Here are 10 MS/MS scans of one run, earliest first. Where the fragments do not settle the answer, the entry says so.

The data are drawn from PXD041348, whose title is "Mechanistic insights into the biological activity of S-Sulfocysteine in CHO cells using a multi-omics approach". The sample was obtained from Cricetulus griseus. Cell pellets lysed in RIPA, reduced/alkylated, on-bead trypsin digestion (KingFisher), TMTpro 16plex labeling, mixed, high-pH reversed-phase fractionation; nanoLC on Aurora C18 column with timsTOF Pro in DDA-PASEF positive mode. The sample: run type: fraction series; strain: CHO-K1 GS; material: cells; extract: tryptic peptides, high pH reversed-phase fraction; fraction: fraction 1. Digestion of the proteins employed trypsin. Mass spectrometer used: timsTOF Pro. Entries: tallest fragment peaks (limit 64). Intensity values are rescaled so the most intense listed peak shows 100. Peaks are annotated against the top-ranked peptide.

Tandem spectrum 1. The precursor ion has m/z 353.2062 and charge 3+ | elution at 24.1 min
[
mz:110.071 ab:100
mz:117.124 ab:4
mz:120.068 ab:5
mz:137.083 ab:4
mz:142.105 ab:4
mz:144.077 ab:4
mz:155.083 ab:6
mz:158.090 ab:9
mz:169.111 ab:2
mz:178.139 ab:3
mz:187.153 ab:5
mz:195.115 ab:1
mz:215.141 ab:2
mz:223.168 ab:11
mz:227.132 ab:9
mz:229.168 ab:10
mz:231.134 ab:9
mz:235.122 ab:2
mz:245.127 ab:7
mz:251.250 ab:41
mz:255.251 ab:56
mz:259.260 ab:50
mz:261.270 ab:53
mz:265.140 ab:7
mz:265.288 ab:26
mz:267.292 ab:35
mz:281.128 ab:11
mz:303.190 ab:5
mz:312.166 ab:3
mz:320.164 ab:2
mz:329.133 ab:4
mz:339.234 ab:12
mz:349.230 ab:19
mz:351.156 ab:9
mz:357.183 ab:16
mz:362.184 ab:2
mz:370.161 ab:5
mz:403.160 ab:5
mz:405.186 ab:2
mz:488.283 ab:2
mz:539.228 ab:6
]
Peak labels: no ion series assigned
Best candidate: unassigned

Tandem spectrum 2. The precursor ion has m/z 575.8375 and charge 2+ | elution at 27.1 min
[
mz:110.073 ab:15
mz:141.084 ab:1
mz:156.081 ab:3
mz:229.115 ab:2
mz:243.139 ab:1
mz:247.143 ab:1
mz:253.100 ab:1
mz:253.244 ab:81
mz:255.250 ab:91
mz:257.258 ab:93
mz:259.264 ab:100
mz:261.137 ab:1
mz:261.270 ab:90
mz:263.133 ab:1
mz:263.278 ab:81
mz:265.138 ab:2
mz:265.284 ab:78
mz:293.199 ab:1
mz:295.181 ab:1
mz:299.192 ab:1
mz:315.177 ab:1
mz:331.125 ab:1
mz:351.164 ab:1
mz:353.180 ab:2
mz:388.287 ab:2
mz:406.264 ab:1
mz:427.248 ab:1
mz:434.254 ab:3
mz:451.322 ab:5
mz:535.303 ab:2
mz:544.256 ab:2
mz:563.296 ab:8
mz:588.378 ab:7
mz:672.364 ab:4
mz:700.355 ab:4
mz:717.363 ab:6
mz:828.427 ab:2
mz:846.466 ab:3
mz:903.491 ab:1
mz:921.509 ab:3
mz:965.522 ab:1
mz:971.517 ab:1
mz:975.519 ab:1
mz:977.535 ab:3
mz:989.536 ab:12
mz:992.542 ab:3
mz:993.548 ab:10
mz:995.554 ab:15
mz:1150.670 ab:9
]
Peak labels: no ion series assigned
Best candidate: no peptide assigned

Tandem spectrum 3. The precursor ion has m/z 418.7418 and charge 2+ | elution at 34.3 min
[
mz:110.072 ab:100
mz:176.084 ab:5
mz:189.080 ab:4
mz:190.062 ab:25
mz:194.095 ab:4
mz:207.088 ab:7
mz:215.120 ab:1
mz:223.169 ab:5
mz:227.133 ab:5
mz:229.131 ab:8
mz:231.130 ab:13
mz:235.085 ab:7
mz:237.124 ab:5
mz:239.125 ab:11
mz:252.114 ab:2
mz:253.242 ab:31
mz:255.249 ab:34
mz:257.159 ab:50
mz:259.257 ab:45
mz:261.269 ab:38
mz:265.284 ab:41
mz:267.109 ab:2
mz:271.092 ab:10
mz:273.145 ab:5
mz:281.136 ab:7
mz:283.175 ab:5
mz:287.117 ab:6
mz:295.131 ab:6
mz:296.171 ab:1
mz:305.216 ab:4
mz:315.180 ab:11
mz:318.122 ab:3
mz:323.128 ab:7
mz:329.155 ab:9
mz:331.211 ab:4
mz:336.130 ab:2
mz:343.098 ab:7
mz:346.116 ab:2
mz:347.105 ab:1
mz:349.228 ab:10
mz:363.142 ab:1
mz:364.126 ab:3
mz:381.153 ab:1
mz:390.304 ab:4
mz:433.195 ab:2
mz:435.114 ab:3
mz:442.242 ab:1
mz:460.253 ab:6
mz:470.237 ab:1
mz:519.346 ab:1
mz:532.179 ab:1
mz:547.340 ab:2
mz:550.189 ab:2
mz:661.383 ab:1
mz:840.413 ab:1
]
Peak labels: no ion series assigned
Best candidate: no confident match

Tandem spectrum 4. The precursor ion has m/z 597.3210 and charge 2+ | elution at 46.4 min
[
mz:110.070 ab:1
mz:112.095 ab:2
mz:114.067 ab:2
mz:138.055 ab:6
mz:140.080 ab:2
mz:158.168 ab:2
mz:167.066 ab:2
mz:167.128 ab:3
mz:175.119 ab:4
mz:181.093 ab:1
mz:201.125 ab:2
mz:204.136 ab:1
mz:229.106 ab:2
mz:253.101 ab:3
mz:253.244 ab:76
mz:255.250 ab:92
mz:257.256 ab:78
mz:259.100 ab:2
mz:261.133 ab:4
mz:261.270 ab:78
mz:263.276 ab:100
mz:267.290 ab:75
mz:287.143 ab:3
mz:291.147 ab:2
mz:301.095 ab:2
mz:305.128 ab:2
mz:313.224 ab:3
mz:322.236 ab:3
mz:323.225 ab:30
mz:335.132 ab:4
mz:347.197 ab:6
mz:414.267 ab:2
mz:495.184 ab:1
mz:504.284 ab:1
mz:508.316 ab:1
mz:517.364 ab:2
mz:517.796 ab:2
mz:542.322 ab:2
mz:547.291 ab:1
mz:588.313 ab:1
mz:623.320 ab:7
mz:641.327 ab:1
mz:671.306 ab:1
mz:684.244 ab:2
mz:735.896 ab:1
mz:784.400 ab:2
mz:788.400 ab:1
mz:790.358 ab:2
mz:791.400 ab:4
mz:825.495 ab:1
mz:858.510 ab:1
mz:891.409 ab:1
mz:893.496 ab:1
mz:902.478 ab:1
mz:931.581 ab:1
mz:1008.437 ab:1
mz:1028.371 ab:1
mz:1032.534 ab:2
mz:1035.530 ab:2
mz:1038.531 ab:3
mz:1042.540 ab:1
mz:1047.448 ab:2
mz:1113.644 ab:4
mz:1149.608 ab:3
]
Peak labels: no ion series assigned
Best candidate: no reliable match

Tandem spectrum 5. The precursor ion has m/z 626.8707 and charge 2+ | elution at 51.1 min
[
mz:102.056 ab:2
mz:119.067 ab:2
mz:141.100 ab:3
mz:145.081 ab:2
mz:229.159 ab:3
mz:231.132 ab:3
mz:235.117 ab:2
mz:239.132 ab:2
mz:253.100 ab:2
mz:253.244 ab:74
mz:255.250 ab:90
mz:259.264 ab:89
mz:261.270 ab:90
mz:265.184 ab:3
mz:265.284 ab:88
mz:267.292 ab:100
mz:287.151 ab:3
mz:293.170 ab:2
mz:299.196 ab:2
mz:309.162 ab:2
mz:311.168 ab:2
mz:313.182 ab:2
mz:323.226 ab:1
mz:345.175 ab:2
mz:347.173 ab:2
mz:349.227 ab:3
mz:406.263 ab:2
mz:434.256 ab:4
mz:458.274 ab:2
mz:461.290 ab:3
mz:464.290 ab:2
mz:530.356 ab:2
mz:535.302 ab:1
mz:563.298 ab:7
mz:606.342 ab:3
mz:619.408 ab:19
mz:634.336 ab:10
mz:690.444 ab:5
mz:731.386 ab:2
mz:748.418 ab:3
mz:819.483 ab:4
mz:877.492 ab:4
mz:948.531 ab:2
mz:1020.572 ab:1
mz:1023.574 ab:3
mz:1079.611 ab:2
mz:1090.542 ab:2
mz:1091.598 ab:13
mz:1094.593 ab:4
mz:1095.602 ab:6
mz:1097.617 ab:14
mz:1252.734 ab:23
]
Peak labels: no ion series assigned
Best candidate: no reliable match

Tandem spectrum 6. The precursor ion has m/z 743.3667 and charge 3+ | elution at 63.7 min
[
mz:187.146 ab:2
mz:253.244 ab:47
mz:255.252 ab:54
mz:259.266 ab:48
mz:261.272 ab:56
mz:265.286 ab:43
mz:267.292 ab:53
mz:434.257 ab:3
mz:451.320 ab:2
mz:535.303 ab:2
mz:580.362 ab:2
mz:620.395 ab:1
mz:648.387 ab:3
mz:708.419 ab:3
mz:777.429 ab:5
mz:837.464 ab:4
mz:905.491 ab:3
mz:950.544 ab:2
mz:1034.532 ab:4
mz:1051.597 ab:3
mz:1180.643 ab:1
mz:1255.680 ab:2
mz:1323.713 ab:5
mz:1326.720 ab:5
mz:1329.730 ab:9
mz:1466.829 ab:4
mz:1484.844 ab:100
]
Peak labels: no ion series assigned
Best candidate: none found
Several fragments fit a peptide of similar m/z: (tmtpro)-ETIEQEK(tmtpro) (2+, m/z 742.92): y1 451.320, b2 535.303, y2 580.362, b3 648.387, y3 708.419, b4 777.429, y4 837.464, b5 905.491, y5 950.544, b6 1034.532, y6 1051.597

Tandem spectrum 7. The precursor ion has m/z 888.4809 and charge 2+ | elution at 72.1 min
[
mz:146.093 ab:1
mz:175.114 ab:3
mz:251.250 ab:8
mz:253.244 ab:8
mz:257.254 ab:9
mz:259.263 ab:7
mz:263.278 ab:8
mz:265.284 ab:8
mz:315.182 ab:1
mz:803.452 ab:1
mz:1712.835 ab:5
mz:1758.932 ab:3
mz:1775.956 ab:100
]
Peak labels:
803.452 → b4
1775.956 → precursor
Best candidate: (tmtpro)-EQQLSVQQDQIR, probability 0.60

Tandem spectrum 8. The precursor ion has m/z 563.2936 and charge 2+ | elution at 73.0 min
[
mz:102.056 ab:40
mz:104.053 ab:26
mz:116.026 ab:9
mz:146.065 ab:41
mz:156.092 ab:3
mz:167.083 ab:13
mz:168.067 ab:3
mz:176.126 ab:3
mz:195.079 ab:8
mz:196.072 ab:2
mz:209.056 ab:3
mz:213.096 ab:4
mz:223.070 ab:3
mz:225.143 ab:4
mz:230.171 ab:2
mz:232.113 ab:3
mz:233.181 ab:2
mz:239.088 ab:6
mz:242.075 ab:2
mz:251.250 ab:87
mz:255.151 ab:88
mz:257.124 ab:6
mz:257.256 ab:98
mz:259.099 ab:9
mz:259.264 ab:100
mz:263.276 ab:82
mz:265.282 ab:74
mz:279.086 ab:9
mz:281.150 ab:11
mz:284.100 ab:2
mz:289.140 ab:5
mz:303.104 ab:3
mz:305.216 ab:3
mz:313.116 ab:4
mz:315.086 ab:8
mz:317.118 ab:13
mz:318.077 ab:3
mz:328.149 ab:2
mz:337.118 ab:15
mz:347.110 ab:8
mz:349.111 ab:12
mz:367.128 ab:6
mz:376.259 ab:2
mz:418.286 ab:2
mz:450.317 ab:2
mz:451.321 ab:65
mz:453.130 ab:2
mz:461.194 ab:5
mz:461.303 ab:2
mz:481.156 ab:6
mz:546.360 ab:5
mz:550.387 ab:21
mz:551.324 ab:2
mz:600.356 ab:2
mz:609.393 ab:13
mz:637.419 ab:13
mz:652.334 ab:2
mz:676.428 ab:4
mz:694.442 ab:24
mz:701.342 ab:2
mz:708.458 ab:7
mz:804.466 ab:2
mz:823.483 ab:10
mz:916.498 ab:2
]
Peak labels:
451.321 → y1 +K(tmtpro)
550.387 → y2 +V
637.419 → y3 +S
694.442 → y4 +G
823.483 → y5 +E
303.104 → b2 +(ac)-ME
676.428 → y4-18
146.065 → a1
102.056 → imm(E)
104.053 → imm(M)
305.216 → cleaved tag
Best candidate: (ac)-MEEGSVK(tmtpro), probability 0.85
Mods: acetylation on the N-terminus and a TMTpro tag on K7
Calculated monoisotopic mass: 1124.5708 Da

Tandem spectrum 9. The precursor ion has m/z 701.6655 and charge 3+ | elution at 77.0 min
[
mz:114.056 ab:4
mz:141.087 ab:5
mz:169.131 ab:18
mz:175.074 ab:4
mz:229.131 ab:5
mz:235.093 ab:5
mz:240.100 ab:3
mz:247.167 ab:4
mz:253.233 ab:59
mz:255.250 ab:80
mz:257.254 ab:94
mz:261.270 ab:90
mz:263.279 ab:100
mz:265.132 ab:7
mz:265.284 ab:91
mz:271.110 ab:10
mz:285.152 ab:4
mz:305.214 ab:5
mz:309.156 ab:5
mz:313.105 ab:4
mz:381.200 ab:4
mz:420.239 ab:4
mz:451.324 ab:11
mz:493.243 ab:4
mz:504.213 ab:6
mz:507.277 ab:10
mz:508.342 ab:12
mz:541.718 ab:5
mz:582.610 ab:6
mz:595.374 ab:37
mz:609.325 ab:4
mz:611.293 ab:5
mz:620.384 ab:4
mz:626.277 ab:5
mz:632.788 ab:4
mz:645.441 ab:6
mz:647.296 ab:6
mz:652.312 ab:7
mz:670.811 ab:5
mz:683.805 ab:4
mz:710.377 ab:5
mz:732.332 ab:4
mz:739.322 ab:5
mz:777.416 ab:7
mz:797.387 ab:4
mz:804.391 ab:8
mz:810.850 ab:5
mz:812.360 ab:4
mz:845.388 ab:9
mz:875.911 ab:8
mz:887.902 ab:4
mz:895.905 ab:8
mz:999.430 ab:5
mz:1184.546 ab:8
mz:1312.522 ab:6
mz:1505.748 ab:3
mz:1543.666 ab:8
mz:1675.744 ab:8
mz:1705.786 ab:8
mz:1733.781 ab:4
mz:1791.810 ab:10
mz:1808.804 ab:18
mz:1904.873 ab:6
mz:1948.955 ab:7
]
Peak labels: no ion series assigned
Best candidate: unassigned

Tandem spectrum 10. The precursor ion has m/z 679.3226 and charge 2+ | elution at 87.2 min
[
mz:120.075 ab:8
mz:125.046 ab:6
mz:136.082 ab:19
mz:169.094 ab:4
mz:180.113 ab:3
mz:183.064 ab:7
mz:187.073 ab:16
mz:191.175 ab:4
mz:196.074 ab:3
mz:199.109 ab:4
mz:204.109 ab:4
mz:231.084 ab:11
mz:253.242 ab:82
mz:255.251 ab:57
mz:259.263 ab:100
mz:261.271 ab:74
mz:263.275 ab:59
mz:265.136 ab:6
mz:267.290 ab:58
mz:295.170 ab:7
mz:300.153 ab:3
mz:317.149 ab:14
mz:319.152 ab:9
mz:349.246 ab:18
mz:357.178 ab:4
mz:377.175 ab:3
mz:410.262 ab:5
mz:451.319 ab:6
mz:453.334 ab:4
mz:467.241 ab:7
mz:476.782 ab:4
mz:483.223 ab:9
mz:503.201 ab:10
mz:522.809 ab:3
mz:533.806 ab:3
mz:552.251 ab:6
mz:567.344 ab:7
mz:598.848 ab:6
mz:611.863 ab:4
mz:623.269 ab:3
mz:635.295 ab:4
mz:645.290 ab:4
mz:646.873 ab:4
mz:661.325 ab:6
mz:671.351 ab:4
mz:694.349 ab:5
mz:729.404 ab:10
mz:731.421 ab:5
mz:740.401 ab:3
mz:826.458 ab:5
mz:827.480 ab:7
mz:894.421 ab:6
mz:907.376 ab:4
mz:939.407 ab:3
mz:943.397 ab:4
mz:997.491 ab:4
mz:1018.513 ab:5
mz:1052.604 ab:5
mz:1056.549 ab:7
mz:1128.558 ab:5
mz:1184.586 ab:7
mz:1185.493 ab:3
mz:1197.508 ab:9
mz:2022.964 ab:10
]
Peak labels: no ion series assigned
Best candidate: no reliable match